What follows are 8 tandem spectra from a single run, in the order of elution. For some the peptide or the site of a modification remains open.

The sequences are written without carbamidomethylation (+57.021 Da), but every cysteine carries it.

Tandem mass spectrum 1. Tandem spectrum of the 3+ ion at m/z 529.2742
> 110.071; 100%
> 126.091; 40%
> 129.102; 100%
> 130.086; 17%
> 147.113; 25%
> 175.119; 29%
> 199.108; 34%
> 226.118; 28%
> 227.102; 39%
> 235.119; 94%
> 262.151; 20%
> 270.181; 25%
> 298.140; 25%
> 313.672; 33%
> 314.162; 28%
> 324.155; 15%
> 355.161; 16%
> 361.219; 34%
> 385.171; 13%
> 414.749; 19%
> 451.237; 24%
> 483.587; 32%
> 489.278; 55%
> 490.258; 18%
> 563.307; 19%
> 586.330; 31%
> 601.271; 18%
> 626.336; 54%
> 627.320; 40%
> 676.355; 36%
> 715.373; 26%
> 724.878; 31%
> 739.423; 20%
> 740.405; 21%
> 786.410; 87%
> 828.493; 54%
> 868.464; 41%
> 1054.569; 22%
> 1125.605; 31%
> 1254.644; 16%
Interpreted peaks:
175.12: y1
262.15: y2
361.22: y3
489.28: y4
626.34: y5
313.67: y5^2
739.42: y6
868.46: y7
1054.57: y9
1125.61: y10
563.31: y10^2
1254.64: y11
676.36: y12^2
451.24: y12^3
724.88: y13^2
483.59: y13^3
235.12: b2
314.16: b3-H2O
601.27: b6-H2O
199.11: int. PE-CO
227.10: int. PE
298.14: int. PEA
324.16: int. PPE
385.17: int. PEAS
110.07: Imm-H
Peptide call: HPPEASVQ(deam)IHQVSR
How sure: 0.95

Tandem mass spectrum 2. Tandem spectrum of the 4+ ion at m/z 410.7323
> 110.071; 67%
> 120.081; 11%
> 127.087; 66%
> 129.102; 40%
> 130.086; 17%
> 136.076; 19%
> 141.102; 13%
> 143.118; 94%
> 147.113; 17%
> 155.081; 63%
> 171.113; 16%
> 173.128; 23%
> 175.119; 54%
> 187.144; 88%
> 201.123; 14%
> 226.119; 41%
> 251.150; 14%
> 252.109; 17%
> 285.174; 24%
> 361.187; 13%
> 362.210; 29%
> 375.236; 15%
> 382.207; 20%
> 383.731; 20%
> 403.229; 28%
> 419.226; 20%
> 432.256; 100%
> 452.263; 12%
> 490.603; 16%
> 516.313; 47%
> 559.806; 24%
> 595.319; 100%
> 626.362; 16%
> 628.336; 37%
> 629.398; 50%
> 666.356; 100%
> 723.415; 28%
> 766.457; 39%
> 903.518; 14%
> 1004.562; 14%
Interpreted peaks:
175.12: y1
403.23: y3
516.31: y4
629.40: y5
766.46: y6
383.73: y6^2
903.52: y7
452.26: y7^2
1004.56: y8
559.81: y9^2
628.34: y10^2
419.23: y10^3
490.60: y12^3
171.11: b2
143.12: a2
110.07: Imm-H
Peptide call: AVTIHNTHHLLVER
How sure: 0.99

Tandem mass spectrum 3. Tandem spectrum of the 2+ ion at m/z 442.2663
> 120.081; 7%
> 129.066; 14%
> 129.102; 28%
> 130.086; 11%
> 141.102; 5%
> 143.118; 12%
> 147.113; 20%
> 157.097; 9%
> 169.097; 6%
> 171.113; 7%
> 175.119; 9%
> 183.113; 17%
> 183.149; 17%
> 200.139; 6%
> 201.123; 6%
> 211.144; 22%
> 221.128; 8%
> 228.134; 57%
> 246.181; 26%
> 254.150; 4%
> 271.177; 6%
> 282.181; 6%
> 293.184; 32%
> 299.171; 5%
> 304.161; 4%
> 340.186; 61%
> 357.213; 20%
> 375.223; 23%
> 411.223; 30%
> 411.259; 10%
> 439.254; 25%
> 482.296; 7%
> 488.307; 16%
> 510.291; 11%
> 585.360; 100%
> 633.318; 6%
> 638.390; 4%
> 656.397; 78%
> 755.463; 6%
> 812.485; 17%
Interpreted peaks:
147.11: y1
246.18: y2
375.22: y3
488.31: y4
585.36: y5
293.18: y5^2
656.40: y6
755.46: y7
812.49: y8
129.07: b2
228.13: b3
299.17: b4
129.10: y1-H2O
130.09: y1-NH3
357.21: y3-H2O
200.14: a3
271.18: a4
141.10: int. AP-CO
143.12: int. VA-CO
157.10: int. GV
169.10: int. AP
171.11: int. VA
183.15: int. PL-CO
211.14: int. PL
282.18: int. APL
340.19: int. PLQ(deam)
411.22: int. APLQ(deam)
439.25: int. PLQ(deam)V
Peptide call: AGVAPLQ(deam)VK
How sure: 0.99

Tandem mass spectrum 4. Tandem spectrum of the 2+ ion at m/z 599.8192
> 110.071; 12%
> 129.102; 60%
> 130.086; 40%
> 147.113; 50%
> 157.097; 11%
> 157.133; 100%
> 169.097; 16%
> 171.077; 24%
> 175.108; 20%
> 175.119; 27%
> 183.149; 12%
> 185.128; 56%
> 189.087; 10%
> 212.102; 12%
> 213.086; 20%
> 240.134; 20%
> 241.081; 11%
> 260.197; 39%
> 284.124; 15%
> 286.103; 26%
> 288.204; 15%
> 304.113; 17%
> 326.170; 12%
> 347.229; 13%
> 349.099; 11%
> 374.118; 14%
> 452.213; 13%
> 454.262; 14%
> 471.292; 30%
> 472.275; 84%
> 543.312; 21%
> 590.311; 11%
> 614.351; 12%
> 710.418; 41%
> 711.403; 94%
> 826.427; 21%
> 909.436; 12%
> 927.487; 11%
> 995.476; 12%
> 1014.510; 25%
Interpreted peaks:
147.11: y1
260.20: y2
472.28: y4
543.31: y5
614.35: y6
711.40: y7
826.43: y8
1014.51: y10
185.13: b2
129.10: y1-H2O
130.09: y1-NH3
454.26: y4-H2O
157.13: a2
169.10: int. PA
171.08: int. ST-H2O
189.09: int. ST
213.09: int. DP
240.13: int. PAA
284.12: int. DPA
286.10: int. STD-H2O
304.11: int. STD
326.17: int. PN(deam)L
452.21: int. PAAPN(deam)
Peptide call: ALSTDPAAPN(deam)LK
How sure: 0.99

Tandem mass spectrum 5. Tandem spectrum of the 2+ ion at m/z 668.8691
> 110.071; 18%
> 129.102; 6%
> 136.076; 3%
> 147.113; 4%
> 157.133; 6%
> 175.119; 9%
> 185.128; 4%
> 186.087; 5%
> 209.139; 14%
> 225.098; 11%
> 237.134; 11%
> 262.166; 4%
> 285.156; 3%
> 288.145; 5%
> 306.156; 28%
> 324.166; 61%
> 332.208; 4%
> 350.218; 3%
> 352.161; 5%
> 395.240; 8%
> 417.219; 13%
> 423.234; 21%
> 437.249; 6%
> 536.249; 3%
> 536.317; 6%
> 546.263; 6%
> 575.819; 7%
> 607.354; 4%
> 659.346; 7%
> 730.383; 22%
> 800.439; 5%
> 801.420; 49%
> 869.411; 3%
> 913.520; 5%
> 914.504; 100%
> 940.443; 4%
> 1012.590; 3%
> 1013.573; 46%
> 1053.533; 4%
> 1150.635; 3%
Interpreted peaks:
175.12: y1
417.22: y4
546.26: y5
659.35: y6
730.38: y7
801.42: y8
914.50: y9
1013.57: y10
1150.64: y11
575.82: y11^2
324.17: b3
423.23: b4
536.32: b5
607.35: b6
306.16: b3-H2O
395.24: a4
157.13: int. LA-CO
185.13: int. LA
209.14: int. HV-CO
225.10: int. SH
237.13: int. HV
350.22: int. HVL
437.25: int. SHVL
110.07: Imm-H
Peptide call: VSHVLAALQ(deam)AGNR
How sure: 0.98

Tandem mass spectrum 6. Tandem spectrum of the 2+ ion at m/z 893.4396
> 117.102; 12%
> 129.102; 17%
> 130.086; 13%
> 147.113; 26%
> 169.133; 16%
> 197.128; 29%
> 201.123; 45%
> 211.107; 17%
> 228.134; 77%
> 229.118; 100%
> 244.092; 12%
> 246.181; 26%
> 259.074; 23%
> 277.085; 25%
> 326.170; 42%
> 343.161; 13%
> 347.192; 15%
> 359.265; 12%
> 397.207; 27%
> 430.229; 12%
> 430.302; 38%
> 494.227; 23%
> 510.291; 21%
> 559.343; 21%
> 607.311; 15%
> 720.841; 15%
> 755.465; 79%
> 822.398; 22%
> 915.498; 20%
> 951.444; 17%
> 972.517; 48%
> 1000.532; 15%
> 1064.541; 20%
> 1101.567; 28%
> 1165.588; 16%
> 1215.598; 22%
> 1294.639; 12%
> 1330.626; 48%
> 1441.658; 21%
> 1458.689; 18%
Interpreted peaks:
147.11: y1
246.18: y2
359.27: y3
430.30: y4
559.34: y5
755.47: y7
915.50: y8
972.52: y9
1101.57: y10
1215.60: y11
1330.63: y12
1458.69: y13
229.12: b2
129.10: y1-H2O
130.09: y1-NH3
1441.66: y13-NH3
720.84: y13-H2O^2
211.11: b2-H2O
201.12: a2
169.13: int. PV-CO
197.13: int. PV
228.13: int. VQ
244.09: int. QD
326.17: int. PVE
343.16: int. VQD
397.21: int. PVEA
510.29: int. PVEAL
Peptide call: VQ(deam)VQDNEGCPVEALVK
How sure: 0.80
Other candidates: VQVQDNEGCPVEALVK isolated at M+1 [0.15]; VQVQ(deam)DNEGCPVEALVK [0.05]

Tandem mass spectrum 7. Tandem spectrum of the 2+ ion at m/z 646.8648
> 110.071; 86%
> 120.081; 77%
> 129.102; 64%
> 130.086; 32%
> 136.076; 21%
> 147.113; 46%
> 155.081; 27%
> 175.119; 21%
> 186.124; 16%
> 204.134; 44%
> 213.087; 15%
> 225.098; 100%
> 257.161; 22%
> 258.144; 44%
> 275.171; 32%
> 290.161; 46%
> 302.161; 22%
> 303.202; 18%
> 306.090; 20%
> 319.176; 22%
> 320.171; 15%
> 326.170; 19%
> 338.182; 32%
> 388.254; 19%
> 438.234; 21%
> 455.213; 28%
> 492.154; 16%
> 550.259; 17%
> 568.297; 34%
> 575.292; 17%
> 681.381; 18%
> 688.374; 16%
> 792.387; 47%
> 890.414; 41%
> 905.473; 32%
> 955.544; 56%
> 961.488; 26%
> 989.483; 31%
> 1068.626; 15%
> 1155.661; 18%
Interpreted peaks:
147.11: y1
275.17: y2
388.25: y3
955.54: y8
1068.63: y9
1155.66: y10
225.10: b2
338.18: b3
550.26: b5
792.39: b7
905.47: b8
129.10: y1-H2O
130.09: y1-NH3
257.16: y2-H2O
258.14: y2-NH3
320.17: b3-H2O
213.09: int. PD
326.17: int. LPD
455.21: int. PDIQ(deam)
568.30: int. PDIQ(deam)L
681.38: int. PDIQ(deam)LL
110.07: Imm-H
Peptide call: HSLPDIQ(deam)LLQK
How sure: 0.99

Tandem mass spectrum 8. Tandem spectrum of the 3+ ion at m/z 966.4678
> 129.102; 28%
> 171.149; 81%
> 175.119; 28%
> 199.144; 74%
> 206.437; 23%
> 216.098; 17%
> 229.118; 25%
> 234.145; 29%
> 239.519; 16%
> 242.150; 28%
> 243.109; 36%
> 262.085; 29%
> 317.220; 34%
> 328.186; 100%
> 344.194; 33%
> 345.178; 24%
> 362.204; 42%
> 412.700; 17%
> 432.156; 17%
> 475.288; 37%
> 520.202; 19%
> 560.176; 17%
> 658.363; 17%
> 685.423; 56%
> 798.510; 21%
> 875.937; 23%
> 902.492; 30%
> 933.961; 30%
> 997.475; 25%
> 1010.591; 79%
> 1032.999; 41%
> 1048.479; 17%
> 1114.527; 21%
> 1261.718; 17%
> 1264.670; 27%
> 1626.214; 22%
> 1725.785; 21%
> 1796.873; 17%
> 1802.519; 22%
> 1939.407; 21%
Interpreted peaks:
234.15: y2
362.20: y3
475.29: y4
685.42: y6
798.51: y7
1010.59: y9
875.94: y15^2
997.48: y17^2
1033.00: y18^2
1114.53: y19^2
199.14: b2
328.19: b3
129.10: y1-H2O
344.19: y3-H2O
345.18: y3-NH3
171.15: a2
216.10: int. QS
229.12: int. VE
242.15: int. IQ
243.11: int. NQ
Peptide call: VVEVNQYANECAEENHPDLPLIQSK isolated at M+1
How sure: 0.90

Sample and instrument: The biological source of the sample is Homo sapiens. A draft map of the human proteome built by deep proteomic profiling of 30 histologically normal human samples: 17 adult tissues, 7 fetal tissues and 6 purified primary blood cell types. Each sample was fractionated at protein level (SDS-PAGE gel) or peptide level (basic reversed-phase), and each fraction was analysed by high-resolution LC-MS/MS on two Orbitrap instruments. Recorded for this sample: clinical group: histologically normal; time: adult; material: platelets; extract: SDS-PAGE gel protein fractionation; method: gel fractionation, LTQ Orbitrap Elite; fraction: 02. The peptides result from digestion with trypsin. MS2 fragmentation method: HCD.